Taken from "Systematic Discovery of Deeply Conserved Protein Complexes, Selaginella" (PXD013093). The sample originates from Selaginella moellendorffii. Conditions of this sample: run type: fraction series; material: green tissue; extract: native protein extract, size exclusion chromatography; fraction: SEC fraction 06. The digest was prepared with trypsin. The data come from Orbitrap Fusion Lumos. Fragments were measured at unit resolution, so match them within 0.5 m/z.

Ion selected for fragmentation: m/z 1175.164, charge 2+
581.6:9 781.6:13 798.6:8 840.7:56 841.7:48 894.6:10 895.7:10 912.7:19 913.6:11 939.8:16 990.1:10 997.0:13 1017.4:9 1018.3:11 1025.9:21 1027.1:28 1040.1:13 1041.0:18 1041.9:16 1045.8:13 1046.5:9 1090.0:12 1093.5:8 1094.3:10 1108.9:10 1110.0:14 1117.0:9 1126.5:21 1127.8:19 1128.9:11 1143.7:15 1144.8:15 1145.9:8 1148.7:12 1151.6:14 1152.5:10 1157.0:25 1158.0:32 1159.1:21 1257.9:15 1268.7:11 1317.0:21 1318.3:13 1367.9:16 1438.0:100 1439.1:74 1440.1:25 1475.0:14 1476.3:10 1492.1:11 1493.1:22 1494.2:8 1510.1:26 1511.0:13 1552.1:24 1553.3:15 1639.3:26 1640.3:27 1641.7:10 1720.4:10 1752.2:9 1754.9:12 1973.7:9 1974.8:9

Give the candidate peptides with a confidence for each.
  AWINIISNPVNSTVPIAAEVLK (secure, 99%)

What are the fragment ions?
1438.0: y14, 1439.1: y14 isotope, 840.7: y8, 1640.3: y16 isotope, 1510.1: b14, 1639.3: y16, 1552.1: y15, 1127.8: y11, 912.7: b8, 1041.0: y10, 939.8: y9, 1553.3: y15 isotope, 781.6: b7-NH3, 1511.0: b14 isotope, 1492.1: b14-H2O, 1128.9: y11 isotope, 913.6: b8 isotope, 894.6: b8-H2O, 1108.9: b10, 581.6: b5-NH3, 1752.2: y17, 798.6: b7

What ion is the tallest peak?
The m/z 1438.0 peak is y14, meaning the last 14 residues (PVNSTVPIAAEVLK), charge 1+.

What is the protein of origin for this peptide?
Malate dehydrogenase (SELMODRAFT_133168, D8T6P0), residues 140 to 161 (other genes whose proteins hold it: 1).

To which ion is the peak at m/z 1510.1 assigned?
The ion observed at m/z 1510.1 is b14. It represents the first 14 residues (AWINIISNPVNSTV), charge 1+.

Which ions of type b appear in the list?
b7, b8, b10 and b14.